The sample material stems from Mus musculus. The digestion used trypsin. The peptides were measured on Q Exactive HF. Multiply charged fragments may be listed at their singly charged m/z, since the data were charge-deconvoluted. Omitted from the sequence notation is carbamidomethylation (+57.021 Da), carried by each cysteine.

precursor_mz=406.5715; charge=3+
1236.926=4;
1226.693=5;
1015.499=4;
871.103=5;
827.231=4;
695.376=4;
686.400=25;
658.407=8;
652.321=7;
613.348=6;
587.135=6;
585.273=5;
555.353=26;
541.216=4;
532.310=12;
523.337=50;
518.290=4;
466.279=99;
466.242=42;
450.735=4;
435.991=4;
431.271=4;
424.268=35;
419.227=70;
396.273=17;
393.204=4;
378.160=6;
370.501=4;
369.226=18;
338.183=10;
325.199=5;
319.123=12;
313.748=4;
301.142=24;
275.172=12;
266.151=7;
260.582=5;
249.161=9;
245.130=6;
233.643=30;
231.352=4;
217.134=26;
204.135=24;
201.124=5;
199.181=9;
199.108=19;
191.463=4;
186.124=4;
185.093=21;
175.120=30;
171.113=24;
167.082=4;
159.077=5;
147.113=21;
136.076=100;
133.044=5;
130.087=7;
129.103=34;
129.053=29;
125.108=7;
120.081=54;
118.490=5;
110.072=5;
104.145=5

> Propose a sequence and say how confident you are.
1. RPAVVYIGSAGK, probability 99%

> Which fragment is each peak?
129.103 is y1-H2O; 130.087 is y1-NH3; 136.076 is imm(Y); 147.113 is y1; 186.124 is y2-H2O; 204.135 is y2; 275.172 is y3; 325.199 is b3; 396.273 is a4; 419.227 is y5; 424.268 is b4; 523.337 is b5; 532.310 is y6; 658.407 is a6; 686.400 is b6; 695.376 is y7

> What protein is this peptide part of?
Probable ATP-dependent RNA helicase DDX23 (Ddx23, D3Z0M9), residues 622 to 633.

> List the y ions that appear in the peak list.
y1, y2, y3, y5, y6 and y7.

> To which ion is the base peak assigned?
The ion observed at m/z 136.076 is imm(Y). It represents the immonium ion of tyrosine.

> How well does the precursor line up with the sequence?
The computed m/z is 406.5715; the error is therefore -0.1 ppm.